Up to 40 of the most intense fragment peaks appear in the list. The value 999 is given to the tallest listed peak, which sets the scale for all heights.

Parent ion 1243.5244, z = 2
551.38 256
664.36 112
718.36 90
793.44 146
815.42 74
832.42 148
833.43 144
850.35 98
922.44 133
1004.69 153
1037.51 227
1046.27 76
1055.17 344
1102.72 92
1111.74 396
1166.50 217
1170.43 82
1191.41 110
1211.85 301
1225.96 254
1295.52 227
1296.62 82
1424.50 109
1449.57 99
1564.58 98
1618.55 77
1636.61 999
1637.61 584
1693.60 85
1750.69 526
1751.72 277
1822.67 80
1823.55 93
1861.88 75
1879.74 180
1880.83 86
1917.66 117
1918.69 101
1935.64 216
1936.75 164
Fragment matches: 551.38 = y4, 664.36 = y5 +I, 793.44 = y6 +E, 922.44 = y7 +E, 1037.51 = y8 +D, 1166.50 = y9 +E, 1295.52 = y10 +E, 1424.50 = y11 +E, 1636.61 = y13 +PD, 1750.69 = y14 +N, 1879.74 = y15 +E, 1004.69 = y16++ +Q, 1055.17 = y17++ +T, 1111.74 = y18++ +L, 850.35 = b7, 1191.41 = b10 +PDE, 1449.57 = b12 +EE, 1564.58 = b13 +D, 1693.60 = b14 +E, 1822.67 = b15 +E, 1618.55 = y13-H2O, 1861.88 = y15-H2O, 718.36 = b6-H2O, 832.42 = b7-H2O, 1296.62 = y10 iso1, 1637.61 = y13 iso1, 1751.72 = y14 iso1, 1823.55 = b15 iso1, 1880.83 = y15 iso1
Top candidate: TYLTQENPDEEEDEEIEQM(+15.99)K (prob. 99%)
Formula: C102H156N24O46S | Error: +0.7 ppm | Share of listed intensity explained: 79% | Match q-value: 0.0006 | Precursor neutral mass: 2485.034 Da | Order not fixed by the main ion series: T1-Y2, P8-D9, E17-K20

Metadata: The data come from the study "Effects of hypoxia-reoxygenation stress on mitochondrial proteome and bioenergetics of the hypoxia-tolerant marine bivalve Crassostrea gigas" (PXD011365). Species: Magallana gigas. Sample conditions: material: gill mitochondria. Enzyme used for proteolysis: trypsin. Frag. method: CID. Fragments were measured at unit resolution, so match them within 0.5 m/z.